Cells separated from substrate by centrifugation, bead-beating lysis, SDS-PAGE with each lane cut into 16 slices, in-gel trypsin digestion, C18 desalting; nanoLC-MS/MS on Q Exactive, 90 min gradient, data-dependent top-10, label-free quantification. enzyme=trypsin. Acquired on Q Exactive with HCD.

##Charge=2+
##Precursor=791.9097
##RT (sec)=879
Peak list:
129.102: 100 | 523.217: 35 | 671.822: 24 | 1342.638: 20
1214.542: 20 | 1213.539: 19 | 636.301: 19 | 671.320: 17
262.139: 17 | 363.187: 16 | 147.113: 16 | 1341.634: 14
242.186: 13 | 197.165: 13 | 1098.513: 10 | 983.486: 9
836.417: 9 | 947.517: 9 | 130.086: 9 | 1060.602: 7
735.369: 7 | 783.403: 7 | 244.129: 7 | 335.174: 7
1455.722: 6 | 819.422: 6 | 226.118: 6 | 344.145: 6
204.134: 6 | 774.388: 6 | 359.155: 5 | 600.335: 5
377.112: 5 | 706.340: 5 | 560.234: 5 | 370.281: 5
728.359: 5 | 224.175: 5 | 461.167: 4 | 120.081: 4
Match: KIKDDFTVIC(cam)TDK
Assignment confidence: secure
PTMs: carbamidomethylation on C10
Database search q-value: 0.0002
Organism: Acetivibrio thermocellus
Order not shown by the fragments: K1-I2
Peaks accounted for: 147.113: y1, 262.139: y2, 363.187: y3, 523.217: y4, 636.301: y5, 735.369: y6, 836.417: y7, 983.486: y8, 1098.513: y9, 1213.539: y10, 1341.634: y11, 671.320: y11²⁺, 242.186: b2, 370.281: b3, 600.335: b5, 947.517: b8, 1060.602: b9, 129.102: y1-H2O, 130.086: y1-NH3, 244.129: y2-H2O, 224.175: b2-H2O, 783.403: p-NH3²⁺, 359.155: int. KDD, 377.112: int. C(cam)TD, 120.081: F immonium, 671.822: y11²⁺+i, 1214.542: y10+i, 1342.638: y11+i